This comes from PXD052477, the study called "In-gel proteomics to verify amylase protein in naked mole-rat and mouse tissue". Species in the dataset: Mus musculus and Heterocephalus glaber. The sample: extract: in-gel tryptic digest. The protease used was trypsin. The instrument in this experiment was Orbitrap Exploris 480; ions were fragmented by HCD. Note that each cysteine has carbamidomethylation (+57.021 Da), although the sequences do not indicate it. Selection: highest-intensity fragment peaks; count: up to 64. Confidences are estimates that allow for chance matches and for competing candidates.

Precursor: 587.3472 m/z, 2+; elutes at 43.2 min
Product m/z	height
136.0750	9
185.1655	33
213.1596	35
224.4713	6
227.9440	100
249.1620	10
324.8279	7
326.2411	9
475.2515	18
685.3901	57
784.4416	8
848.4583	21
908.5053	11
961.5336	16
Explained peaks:
ion	m/z
imm Y	136.0750
a2+	185.1655
b2+	213.1596
b3+	326.2411
y4+	475.2515
y6+	685.3901
y7+	848.4583
y8+	961.5336
First choice: LVLYPLAQEK
Conf.: 90%
Molecular formula: C56H92N12O15; Calculated monoisotopic mass: 1172.6805 Da; Matched intensity: 58%; Measured neutral mass: 1172.680 Da